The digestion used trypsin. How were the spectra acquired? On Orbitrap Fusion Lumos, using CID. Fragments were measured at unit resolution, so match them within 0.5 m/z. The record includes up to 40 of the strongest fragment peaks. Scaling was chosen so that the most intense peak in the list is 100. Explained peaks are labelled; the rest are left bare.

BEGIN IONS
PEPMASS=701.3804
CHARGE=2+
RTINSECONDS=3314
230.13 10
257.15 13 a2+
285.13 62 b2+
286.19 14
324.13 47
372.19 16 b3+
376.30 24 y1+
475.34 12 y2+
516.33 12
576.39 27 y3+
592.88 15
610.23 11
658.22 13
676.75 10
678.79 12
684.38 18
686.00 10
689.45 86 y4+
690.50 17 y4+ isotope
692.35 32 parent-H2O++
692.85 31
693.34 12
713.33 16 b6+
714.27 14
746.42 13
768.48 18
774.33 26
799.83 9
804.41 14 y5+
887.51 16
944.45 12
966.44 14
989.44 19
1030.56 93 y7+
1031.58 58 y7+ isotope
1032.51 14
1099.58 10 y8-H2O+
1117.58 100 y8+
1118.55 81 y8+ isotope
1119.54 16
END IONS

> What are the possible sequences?
#1 HFSPEDLTVK[+229.1629] (confidence 99%)

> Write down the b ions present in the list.
b2, b3 and b6.

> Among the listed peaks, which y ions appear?
y1, y2, y3, y4, y5, y7 and y8.

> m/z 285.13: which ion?
The ion b2+ accounts for m/z 285.13: the first 2 residues (HF), charge 1+.

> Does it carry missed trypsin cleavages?
Zero missed sites.